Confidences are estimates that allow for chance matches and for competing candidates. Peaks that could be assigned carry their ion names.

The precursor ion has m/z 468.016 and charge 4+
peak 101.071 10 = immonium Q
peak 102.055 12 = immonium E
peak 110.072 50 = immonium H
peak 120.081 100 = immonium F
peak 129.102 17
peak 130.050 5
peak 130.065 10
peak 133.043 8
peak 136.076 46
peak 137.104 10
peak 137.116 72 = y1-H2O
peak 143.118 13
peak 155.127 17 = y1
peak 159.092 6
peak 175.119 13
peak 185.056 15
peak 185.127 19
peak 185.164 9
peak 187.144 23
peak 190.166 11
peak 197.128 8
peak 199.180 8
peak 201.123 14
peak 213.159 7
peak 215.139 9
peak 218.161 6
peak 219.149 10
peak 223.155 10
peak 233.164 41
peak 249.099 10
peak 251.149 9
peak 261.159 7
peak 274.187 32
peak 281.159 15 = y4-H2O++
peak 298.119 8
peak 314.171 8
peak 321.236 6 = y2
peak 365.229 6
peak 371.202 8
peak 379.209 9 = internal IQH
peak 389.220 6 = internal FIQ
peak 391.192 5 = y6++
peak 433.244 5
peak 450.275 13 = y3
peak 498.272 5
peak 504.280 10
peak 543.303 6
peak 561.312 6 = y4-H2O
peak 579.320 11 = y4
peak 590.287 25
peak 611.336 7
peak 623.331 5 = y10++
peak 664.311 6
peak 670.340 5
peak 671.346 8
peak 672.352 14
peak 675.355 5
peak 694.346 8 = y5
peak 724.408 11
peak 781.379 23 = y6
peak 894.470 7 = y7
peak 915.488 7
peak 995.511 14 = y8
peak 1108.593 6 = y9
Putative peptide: K(+8.01)VFIQHITLSDEER(+10.01)K(+8.01)
Estimated probability: 99%
Monoisotopic mass: 1868.0366 Da
Protein's organism: Homo sapiens
Measured neutral mass: 1868.035 Da

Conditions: Species sampled: Homo sapiens. Experimental condition: strain: HEK293T; material: nuclear extract pull-down; extract: mononucleosome pull-down, in-gel digest; bait: H2AK119ub1 mononucleosome and unmodified H2A mononucleosome mixed. Digestion enzyme: trypsin. Fragmentation was carried out by HCD, with Q Exactive as the instrument.